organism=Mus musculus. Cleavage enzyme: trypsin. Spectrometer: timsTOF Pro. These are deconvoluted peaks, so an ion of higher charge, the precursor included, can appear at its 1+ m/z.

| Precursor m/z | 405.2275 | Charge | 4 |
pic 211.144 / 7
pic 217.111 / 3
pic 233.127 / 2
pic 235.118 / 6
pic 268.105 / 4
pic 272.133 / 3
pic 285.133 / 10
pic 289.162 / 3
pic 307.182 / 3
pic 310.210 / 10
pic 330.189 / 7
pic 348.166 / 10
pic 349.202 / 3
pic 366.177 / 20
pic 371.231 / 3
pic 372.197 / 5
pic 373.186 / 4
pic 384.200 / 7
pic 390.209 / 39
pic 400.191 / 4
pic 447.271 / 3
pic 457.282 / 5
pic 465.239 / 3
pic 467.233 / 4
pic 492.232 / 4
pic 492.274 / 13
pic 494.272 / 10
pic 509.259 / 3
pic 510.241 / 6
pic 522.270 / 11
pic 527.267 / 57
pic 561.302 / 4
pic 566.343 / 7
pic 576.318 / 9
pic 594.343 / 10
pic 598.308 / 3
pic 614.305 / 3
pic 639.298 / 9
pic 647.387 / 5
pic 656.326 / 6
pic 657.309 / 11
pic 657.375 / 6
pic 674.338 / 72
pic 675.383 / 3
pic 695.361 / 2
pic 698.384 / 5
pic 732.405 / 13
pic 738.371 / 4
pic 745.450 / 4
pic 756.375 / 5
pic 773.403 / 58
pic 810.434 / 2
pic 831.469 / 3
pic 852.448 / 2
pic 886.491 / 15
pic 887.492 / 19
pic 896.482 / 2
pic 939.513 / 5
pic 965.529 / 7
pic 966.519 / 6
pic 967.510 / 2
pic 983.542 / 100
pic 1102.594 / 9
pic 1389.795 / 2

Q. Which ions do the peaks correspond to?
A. {"y2 +NR": 289.162, "y3 +T": 390.209, "y4 +H": 527.267, "y5 +F": 674.338, "y6 +V": 773.403, "y7 +L": 886.491, "y8 +P": 983.542, "y8++": 492.274, "b7": 732.405, "y2-NH3": 272.133, "y3-H2O": 372.197, "y3-NH3": 373.186, "y4-H2O": 509.259, "y4-NH3": 510.241, "y5-H2O": 656.326, "y5-NH3": 657.309, "y6-NH3": 756.375, "y8-H2O": 965.529, "y8-NH3": 966.519, "y9-H2O": 1102.594, "internal PL": 211.144, "internal HP": 235.118, "internal FH": 285.133, "internal EVH-H2O": 348.166, "internal EVH": 366.177, "internal VFH": 384.200, "internal VHPL": 447.271, "internal PLVF": 457.282, "internal PLVFH": 594.343}

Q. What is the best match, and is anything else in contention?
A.
1) LGVEVHPLVFHTNR	99%

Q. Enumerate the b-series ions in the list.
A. b7.

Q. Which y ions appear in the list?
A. y2, y3, y4, y5, y6, y7 and y8.

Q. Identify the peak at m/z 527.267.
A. m/z: 527.267 | Ion: y4 | Description: the last 4 residues (HTNR), charge 1+

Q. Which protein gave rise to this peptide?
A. GTP-binding nuclear protein Ran (Ran, P62827), residues 43 to 56.